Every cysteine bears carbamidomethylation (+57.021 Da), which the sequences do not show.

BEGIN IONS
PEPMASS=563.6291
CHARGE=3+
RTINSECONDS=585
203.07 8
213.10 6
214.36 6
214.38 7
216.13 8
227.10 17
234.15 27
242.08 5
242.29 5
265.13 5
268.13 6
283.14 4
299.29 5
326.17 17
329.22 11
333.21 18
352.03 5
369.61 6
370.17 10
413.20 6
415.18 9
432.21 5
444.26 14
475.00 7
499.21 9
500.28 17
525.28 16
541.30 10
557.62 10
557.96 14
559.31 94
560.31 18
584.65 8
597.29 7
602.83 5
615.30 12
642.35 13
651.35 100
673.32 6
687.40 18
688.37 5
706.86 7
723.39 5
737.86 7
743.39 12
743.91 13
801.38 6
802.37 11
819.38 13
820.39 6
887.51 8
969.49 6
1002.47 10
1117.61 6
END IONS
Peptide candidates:
* DSGKPSTEK(+72.02)KPEVSK	75%
* something else	25%
Labelled peaks: b2 = 203.07; y2-H2O = 216.13; int PE = 227.10; y2 = 234.15; b3-H2O = 242.08; int PEV = 326.17; int K(+72.02)K = 329.22; y3 = 333.21; b4-H2O = 370.17; int PSTE = 415.18; y7^2+ = 444.26; y8-NH3^2+ = 500.28; y14^3+ = 525.28; y5-H2O = 541.30; precursor-H2O^3+ = 557.62; precursor-NH3^3+ = 557.96; y5 = 559.31; y10^2+ = 602.83; int PSTEK(+72.02) = 615.30; y11-H2O^2+ = 642.35; y11^2+ = 651.35; b7 = 673.32; y6 = 687.40; int PSTEK(+72.02)K = 743.39; y13^2+ = 743.91; b8 = 802.37; y7 = 887.51; b9 = 1002.47; y9 = 1117.61

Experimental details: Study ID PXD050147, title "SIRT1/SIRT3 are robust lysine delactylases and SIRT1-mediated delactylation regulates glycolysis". The sample was taken from Homo sapiens. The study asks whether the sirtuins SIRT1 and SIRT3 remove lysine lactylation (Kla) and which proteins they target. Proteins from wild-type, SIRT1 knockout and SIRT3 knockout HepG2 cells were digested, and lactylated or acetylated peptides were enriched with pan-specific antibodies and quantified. The sample: strain: HepG2; material: cells; health: hepatoblastoma; genotype: SIRT1 knockout; extract: lysine lactylation peptide enrichment (pan anti-Kla). Enzyme used for proteolysis: trypsin. Tandem mass spectra were obtained on Q Exactive HF by means of HCD fragmentation.